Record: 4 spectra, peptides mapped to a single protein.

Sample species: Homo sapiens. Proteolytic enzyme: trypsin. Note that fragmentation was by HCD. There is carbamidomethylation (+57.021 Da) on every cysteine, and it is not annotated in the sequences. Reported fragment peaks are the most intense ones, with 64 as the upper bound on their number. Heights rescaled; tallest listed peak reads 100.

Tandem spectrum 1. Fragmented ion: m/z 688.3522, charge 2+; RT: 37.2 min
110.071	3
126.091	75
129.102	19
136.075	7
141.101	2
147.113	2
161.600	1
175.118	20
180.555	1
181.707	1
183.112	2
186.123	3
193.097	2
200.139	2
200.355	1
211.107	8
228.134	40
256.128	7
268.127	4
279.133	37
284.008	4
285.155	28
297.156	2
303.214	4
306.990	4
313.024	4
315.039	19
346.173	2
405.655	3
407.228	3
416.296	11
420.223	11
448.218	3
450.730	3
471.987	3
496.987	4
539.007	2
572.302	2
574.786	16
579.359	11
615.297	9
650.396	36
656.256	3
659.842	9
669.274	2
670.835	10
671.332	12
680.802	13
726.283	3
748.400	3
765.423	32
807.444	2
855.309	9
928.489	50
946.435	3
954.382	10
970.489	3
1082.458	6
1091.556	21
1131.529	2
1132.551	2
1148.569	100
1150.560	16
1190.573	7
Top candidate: [+42.0106]-GKGYYDAYLKR
Reliability: 95%
Close rivals: none close
Peak identities: [(175.118, "y1"), (303.214, "y2"), (416.296, "y3"), (579.359, "y4"), (650.396, "y5"), (765.423, "y6"), (928.489, "y7"), (1091.556, "y8"), (1148.569, "y9"), (574.786, "y9^2+"), (228.134, "b2"), (285.155, "b3"), (448.218, "b4"), (748.400, "y6-NH3"), (211.107, "b2-NH3"), (268.127, "b3-NH3"), (200.139, "a2"), (420.223, "a4"), (186.123, "int KG"), (136.075, "imm Y")]

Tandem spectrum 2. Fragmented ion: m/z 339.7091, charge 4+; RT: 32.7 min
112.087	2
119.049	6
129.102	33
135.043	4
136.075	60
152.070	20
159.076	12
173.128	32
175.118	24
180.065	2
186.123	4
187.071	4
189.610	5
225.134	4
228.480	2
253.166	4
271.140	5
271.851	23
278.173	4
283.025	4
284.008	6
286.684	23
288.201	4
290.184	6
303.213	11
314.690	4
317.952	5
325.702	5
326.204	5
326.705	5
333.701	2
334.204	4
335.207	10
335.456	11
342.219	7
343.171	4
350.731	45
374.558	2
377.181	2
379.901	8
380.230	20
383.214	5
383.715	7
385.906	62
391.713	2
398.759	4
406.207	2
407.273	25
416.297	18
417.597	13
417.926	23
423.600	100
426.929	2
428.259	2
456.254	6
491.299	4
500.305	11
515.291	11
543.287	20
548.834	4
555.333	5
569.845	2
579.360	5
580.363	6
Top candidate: SLRGELKQRLR
Reliability: 99%
Close rivals: none close
Peak identities: [(175.118, "y1"), (288.201, "y2"), (286.684, "y4^2+"), (350.731, "y5^2+"), (407.273, "y6^2+"), (271.851, "y6^3+"), (500.305, "y8^2+"), (385.906, "y9^3+"), (423.600, "y10^3+"), (317.952, "y10^4+"), (543.287, "b5"), (555.333, "y4-NH3"), (278.173, "y4-NH3^2+"), (342.219, "y5-NH3^2+"), (398.759, "y6-NH3^2+"), (491.299, "y8-H2O^2+"), (569.845, "y9-NH3^2+"), (173.128, "a2"), (515.291, "a5"), (335.207, "prec-H2O^4+"), (335.456, "prec-NH3^4+"), (159.076, "int GE-CO"), (187.071, "int GE"), (343.171, "int RGE"), (456.254, "int LRGE"), (112.087, "imm R-NH3")]

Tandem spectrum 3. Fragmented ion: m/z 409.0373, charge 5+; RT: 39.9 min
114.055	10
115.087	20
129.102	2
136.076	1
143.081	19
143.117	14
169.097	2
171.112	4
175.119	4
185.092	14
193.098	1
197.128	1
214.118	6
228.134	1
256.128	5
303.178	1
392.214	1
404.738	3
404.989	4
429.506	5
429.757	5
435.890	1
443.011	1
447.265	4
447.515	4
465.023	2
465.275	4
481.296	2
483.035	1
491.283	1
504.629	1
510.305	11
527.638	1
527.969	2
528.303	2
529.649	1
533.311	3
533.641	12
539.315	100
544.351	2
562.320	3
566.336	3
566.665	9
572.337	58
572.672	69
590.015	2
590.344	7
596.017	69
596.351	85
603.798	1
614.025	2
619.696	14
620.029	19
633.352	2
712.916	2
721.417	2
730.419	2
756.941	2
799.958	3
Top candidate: [+42.0106]-AAAAVSSAKRSLRGELKQR
Reliability: 99%
Close rivals: none close
Peak identities: [(175.119, "y1"), (303.178, "y2"), (544.351, "y4"), (730.419, "y6"), (481.296, "y12^3+"), (510.305, "y13^3+"), (539.315, "y14^3+"), (572.337, "y15^3+"), (596.017, "y16^3+"), (619.696, "y17^3+"), (114.055, "b1"), (185.092, "b2"), (256.128, "b3"), (799.958, "y14-NH3^2+"), (228.134, "a3"), (115.087, "int AA-CO"), (143.081, "int AA"), (143.117, "int AV-CO"), (171.112, "int AV"), (214.118, "int AAA"), (572.672, "y15^3+ isotope"), (596.351, "y16^3+ isotope"), (620.029, "y17^3+ isotope")]

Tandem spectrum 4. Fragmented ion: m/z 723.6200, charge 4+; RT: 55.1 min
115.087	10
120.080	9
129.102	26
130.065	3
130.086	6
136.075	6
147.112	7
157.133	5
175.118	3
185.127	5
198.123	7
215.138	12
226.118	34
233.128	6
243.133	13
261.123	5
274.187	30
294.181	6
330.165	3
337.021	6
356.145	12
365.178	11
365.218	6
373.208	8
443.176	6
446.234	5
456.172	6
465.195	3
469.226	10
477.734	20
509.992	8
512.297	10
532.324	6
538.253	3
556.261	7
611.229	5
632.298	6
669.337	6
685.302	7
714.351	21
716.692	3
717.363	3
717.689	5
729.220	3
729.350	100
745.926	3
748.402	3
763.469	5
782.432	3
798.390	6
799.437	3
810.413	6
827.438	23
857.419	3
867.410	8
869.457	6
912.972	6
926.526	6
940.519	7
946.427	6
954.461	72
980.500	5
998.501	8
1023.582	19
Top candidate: IESPEEISLLPKTSWNIPQPGEGDVR
Reliability: 99%
Close rivals: none close
Peak identities: [(175.118, "y1"), (274.187, "y2"), (446.234, "y4"), (632.298, "y6"), (729.350, "y7"), (365.178, "y7^2+"), (954.461, "y9"), (477.734, "y9^2+"), (243.133, "b2"), (330.165, "b3"), (556.261, "b5"), (685.302, "b6"), (798.390, "b7"), (998.501, "b9"), (912.972, "b16^2+"), (469.226, "y9-NH3^2+"), (538.253, "b5-H2O"), (867.410, "b8-H2O"), (215.138, "a2"), (198.123, "int PQ-CO"), (226.118, "int PQ"), (356.145, "int PEE"), (443.176, "int ESPE"), (456.172, "int PGEGD"), (714.351, "int PKTSWN")]

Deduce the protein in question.
5-formyltetrahydrofolate cyclo-ligase (MTHFS, P49914).

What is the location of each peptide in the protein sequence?
AAAAVSSAKRSLRGELKQR (2-20), SLRGELKQRLR (12-22), IESPEEISLLPKTSWNIPQPGEGDVR (95-120), GKGYYDAYLKR (149-159).

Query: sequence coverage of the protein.
Coverage by residue: 58 of 203 (29%).